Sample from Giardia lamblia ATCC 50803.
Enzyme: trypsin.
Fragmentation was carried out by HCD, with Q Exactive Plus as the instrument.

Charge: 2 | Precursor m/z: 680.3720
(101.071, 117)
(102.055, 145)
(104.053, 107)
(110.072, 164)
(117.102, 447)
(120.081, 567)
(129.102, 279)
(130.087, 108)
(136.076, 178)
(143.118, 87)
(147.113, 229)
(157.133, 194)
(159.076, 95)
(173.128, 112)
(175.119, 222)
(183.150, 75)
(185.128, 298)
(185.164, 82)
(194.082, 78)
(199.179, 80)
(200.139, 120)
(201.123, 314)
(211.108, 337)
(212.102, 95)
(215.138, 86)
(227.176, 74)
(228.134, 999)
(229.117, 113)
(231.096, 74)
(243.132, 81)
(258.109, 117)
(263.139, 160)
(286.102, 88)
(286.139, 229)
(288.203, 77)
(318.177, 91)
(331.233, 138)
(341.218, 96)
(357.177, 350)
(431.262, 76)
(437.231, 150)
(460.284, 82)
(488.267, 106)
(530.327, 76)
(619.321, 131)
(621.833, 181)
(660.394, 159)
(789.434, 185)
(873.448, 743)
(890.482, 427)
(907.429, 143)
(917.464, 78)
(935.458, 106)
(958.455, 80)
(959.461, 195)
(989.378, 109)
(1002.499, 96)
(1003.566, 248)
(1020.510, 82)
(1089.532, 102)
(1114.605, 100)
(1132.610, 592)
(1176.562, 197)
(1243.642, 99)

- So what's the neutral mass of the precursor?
  First m/z − 1.00728, then × 2: 1358.729 Da.

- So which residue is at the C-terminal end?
  Lysine, symbol K.

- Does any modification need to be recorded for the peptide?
  Nope.

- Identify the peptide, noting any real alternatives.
  * VQELTESLEALK (high)

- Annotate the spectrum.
  imm. Q 101.071 | imm. E 102.055 | y1-H2O 129.102 | y1-NH3 130.087 | y1 147.113 | int(AL-CO) 157.133 | int(SL-CO) 173.128 | int(AL) 185.128 | a2 200.139 | int(SL) 201.123 | b2-NH3 211.108 | int(LT) 215.138 | b2 228.134 | int(TE) 231.096 | int(EL) 243.132 | int(QE) 258.109 | y3 331.233 | b3 357.177 | y8-NH3++ 437.231 | y11-H2O++ 621.833 | y6 660.394 | y7 789.434 | y8-NH3 873.448 | y8 890.482 | y9 1003.566 | y10-H2O 1114.605 | y10 1132.610 | y11-NH3 1243.642